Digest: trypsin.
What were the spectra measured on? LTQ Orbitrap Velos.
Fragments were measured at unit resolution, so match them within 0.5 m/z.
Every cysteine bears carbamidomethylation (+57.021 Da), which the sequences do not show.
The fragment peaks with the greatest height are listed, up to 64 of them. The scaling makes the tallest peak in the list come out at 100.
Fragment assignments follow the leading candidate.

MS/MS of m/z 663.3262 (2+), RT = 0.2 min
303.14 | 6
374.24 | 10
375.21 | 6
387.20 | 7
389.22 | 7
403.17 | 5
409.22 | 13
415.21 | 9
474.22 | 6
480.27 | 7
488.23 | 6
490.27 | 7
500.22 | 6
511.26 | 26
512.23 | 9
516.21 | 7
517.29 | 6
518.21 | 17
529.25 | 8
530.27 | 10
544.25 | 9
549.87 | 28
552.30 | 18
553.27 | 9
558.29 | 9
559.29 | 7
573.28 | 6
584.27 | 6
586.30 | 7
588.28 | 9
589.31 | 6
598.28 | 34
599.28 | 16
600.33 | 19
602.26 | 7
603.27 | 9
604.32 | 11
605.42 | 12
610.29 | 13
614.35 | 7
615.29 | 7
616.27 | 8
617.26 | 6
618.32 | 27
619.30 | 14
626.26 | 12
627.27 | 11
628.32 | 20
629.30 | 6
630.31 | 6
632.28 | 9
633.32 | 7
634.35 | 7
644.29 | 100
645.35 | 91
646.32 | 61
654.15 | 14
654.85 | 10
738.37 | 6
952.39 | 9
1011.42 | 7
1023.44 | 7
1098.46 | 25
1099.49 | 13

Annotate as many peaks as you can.
303.14 y3+ +AGR, 374.24 y4+ +A, 511.26 y5+ +H, 610.29 y6+ +V, 738.37 y7+ +Q, 1011.42 y10+ +GSE, 1098.46 y11+ +S, 549.87 y11++, 588.28 b6+, 952.39 b9+ +QVH, 1023.44 b10+ +A, 654.15 prec-H2O++, 512.23 y5+ 13C, 1099.49 y11+ 13C

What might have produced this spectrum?
VQSGSEQVHAAGR, 99%